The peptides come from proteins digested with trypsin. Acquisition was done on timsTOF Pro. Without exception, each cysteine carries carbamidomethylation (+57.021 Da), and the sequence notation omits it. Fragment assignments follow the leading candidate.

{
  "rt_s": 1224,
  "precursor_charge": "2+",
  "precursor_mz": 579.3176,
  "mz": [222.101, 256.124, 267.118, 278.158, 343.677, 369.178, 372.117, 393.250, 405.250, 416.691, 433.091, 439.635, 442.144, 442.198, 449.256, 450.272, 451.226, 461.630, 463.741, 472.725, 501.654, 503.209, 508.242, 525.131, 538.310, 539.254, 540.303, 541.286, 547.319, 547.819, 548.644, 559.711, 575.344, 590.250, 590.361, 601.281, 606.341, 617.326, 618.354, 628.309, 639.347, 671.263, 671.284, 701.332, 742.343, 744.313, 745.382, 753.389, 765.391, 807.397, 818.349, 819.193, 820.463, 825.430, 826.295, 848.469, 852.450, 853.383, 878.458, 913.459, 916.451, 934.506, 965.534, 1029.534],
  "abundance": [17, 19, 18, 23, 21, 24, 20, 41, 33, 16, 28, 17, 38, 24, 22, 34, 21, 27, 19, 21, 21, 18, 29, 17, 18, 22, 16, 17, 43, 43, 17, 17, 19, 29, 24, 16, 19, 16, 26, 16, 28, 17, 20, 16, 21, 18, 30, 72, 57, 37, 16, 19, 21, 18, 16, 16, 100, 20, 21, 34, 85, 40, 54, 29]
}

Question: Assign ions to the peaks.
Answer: 393.250 (y3); 639.347 (y5); 753.389 (y6); 916.451 (y7); 1029.534 (y8); 405.250 (b3); 618.354 (b5); 765.391 (b6); 852.450 (y7-CH4SO); 965.534 (y8-CH4SO); 590.361 (a5); 547.319 (precursor-CH4SO^2+); 547.819 (precursor-CH4SO^2+ 13C)

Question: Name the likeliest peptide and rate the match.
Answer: KLYNVM[+15.9949]FVK
ID confidence: confident, 99%
Other possibilities: none found